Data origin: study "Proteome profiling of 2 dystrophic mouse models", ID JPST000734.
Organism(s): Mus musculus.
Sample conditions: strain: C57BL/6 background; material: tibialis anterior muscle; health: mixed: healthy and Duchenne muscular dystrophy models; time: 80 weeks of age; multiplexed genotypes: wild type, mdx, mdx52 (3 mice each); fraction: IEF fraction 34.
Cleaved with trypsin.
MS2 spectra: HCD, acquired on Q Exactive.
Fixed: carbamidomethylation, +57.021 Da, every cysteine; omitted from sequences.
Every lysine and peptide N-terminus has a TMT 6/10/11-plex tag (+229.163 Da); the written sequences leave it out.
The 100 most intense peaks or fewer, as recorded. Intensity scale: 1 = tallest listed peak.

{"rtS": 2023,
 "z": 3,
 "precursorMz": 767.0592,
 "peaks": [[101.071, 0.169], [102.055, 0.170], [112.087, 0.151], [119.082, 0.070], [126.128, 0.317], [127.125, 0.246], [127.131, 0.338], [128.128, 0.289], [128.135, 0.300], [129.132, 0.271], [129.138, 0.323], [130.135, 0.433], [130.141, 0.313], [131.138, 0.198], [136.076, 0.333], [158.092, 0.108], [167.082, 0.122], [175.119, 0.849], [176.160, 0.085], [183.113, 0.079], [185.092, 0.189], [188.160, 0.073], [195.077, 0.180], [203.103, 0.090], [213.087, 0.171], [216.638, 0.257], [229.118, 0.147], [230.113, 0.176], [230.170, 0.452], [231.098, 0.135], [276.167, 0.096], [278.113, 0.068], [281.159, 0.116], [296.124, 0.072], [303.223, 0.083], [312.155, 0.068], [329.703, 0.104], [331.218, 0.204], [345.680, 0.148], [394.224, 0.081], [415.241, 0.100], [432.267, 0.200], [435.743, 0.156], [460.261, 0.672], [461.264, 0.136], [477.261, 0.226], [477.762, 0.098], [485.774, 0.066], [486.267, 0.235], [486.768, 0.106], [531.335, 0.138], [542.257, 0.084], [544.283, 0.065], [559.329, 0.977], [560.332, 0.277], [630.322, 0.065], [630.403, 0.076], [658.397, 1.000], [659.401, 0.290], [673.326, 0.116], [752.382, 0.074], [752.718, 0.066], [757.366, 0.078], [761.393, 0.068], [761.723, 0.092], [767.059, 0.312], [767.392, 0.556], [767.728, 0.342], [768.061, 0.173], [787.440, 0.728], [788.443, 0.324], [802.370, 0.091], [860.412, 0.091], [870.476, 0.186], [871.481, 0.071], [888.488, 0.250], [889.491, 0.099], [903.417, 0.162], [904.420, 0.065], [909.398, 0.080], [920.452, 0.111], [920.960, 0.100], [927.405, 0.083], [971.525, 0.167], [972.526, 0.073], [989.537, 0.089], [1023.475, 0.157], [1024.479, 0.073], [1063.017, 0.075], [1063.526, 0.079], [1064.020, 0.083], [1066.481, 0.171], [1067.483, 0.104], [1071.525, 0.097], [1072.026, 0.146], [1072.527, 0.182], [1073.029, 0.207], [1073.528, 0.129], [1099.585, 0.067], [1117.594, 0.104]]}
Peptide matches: {"TEVVETTQVYTEEETRR": "99%"}
Chemical formula: C94[13C]4H160N25[15N]O37; Calculated monoisotopic mass: 2298.1542 Da; Cleavages seen: 14 of 16; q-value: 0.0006; Source protein: Plectin (Plec, Q9QXS1); Position in protein: 3693-3709; Observed mass: 2298.156 Da
Peak identities:
y1: 175.119
y3: 432.267
y3^2: 216.638
y4^2: 281.159
y5^2: 345.680
y7: 920.452
y8^2: 542.257
b1: 331.218
b2: 460.261
b3: 559.329
b4: 658.397
b5: 787.440
b6: 888.488
b7: 989.537
b8: 1117.594
y1-NH3: 158.092
y3-NH3: 415.241
y4-NH3: 544.283
y5-NH3: 673.326
y6-NH3: 802.370
y7-NH3: 903.417
y8-NH3: 1066.481
b6-H2O: 870.476
b7-H2O: 971.525
b8-H2O: 1099.585
a1: 303.223
a3: 531.335
a4: 630.403
precursor^3: 767.059
internal TT-H2O: 185.092
internal TT: 203.103
internal ET-H2O: 213.087
internal EV: 229.118
internal TQ: 230.113
internal ET: 231.098
Q immonium: 101.071
E immonium: 102.055
R-NH3 immonium: 112.087
Y immonium: 136.076
intact tag: 230.170
tag reporter: 126.128
tag reporter: 127.125
tag reporter: 127.131
tag reporter: 128.128
tag reporter: 128.135
tag reporter: 129.132
tag reporter: 129.138
tag reporter: 130.135
tag reporter: 130.141
tag reporter: 131.138
b2 iso1: 461.264
b3 iso1: 560.332
b4 iso1: 659.401
precursor^3 iso1: 767.392
precursor^3 iso2: 767.728
precursor^3 iso3: 768.061
b5 iso1: 788.443
b6-H2O iso1: 871.481
b6 iso1: 889.491
y7-NH3 iso1: 904.420
b7-H2O iso1: 972.526
y8-NH3 iso1: 1067.483